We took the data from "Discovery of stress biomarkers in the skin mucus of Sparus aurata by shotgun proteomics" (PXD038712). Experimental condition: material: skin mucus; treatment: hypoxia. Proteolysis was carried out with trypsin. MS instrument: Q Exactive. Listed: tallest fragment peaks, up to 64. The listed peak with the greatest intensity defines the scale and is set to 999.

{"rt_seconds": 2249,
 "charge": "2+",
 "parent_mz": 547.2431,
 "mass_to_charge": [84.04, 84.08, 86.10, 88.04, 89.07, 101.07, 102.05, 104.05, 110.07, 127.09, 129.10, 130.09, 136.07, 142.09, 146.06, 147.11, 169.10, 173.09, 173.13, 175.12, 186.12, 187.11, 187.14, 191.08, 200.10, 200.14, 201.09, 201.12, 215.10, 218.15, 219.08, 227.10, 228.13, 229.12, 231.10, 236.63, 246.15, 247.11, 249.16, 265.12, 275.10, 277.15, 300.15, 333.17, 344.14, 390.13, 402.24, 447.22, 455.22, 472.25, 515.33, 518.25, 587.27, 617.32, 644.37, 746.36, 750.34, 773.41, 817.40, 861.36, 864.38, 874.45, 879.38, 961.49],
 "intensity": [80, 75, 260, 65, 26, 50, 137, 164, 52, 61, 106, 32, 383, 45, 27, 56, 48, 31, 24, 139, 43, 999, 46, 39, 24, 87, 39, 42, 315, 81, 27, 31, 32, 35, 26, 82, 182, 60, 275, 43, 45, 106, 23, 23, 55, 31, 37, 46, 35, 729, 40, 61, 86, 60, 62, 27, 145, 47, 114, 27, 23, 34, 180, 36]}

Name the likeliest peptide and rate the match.
DVEYDPEAR [very strong]

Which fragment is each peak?
187.11 = a2; 472.25 = y4; 136.07 = imm. Y; 215.10 = b2; 246.15 = y2; 879.38 = y7; 750.34 = y6; 175.12 = y1; 102.05 = imm. E; 587.27 = y5; 236.63 = y4++; 84.04 = imm. E-H2O; 88.04 = a1; 344.14 = b3; 201.12 = int VE-CO; 201.09 = int EA; 229.12 = int VE; 455.22 = y4-NH3; 227.10 = int PE; 173.09 = int EA-CO; 861.36 = y7-H2O

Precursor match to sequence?
theoretical_mz=547.2435; error=-0.7 ppm.

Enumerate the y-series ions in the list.
y1, y2, y4, y5, y6 and y7.

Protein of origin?
Epithelial cell adhesion molecule (EPCAM, A0A671V6T6), residues 185 to 193.

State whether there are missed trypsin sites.
No missed cleavages.